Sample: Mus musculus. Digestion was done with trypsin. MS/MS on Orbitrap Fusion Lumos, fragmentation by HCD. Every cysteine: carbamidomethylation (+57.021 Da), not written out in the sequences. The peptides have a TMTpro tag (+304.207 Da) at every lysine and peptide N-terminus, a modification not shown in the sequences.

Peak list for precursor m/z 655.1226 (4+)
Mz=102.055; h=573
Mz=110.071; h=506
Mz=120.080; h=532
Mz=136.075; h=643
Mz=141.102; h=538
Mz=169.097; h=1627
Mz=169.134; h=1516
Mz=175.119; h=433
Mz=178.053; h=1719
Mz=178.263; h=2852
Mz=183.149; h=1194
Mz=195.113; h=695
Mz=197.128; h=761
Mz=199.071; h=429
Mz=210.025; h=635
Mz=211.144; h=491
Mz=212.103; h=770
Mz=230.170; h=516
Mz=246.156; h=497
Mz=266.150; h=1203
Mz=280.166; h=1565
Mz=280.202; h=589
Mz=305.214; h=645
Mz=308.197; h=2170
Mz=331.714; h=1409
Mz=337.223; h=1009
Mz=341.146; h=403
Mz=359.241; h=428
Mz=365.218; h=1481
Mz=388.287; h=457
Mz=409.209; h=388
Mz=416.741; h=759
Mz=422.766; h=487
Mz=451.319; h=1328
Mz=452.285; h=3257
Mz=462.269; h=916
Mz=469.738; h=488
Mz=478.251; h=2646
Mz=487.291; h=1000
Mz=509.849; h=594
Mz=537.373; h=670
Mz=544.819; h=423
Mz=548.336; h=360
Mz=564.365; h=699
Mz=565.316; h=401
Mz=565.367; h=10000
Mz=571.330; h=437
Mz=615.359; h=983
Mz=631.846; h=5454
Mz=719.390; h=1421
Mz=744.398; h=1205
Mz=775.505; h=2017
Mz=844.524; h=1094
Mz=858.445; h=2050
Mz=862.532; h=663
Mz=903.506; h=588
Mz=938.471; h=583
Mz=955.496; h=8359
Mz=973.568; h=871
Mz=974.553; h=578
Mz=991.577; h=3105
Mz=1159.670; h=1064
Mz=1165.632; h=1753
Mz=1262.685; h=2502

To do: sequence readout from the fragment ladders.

A neutral mass of 2616.461 Da follows from the precursor at m/z 655.1226 with charge 4+.

y-ion ladder, read starting at the C-terminus, from H2O plus a proton (19.018):
y1 175.119: +156.101 = R
y2 246.156: +71.037 = A
y3 359.241: +113.085 = L/I
y5 615.359: +256.118 = tentatively Q + Q
y6 744.398: +129.039 = E
y7 858.445: +114.047 = N
y8 955.496: +97.051 = P
y10 1165.632: +210.136 = a gap, perhaps L/I + P
y11 1262.685: +97.053 = P
Last y ion to whole peptide (MH+): 1354.78 = a gap, not read here

b ions read from the N-terminal end; the starting point is a proton (1.007):
b1 452.285: +451.278 = F with the terminal +304.21
b2 565.367: +113.082 = L/I
b4 775.505: +210.138 = a gap, perhaps L/I + P
b5 862.532: +87.027 = S
b6 991.577: +129.045 = E
b8 1159.670: +168.093 = a gap, perhaps A + P

The complement of y 1262.685 lies 196.12 from b 1159.670: a gap, perhaps P + V

Reading, N- to C-terminus: FL[210.138 Da]SE[168.093 Da][196.12 Da]P[210.136 Da]PNE[256.118 Da]LAR (unresolved stretches are given as masses). Any L could be I.

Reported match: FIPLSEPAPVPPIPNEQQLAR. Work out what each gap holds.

Gap 210.138 -> PL (210.137)
Gap 168.093 -> PA (168.090)
Gap 196.12 -> PV (196.121)
Gap 210.136 -> PI (210.137)
Gap 256.118 -> QQ (256.117)
Peptide mass: 2616.460 Da (calculated).

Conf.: very strong
Fragment matches:
* 102.055 = imm. E
* 120.080 = imm. F
* 141.102 = int PA-28
* 169.097 = int PA
* 169.134 = int PV-28
* 175.119 = y1
* 183.149 = int IP-28
* 195.113 = int PP
* 197.128 = int PV
* 211.144 = int IP
* 212.103 = int PN
* 246.156 = y2
* 266.150 = int PAP
* 305.214 = cleaved tag
* 308.197 = int PPI
* 341.146 = int PNE
* 359.241 = y3
* 365.218 = int PAPV
* 452.285 = b1
* 462.269 = int PAPVP
* 469.738 = y8-17(2+)
* 478.251 = y8(2+)
* 537.373 = a2
* 565.367 = b2
* 615.359 = y5
* 631.846 = y11(2+)
* 744.398 = y6
* 775.505 = b4
* 844.524 = b5-18
* 858.445 = y7
* 862.532 = b5
* 938.471 = y8-17
* 955.496 = y8
* 973.568 = b6-18
* 991.577 = b6
* 1159.670 = b8
* 1165.632 = y10
* 1262.685 = y11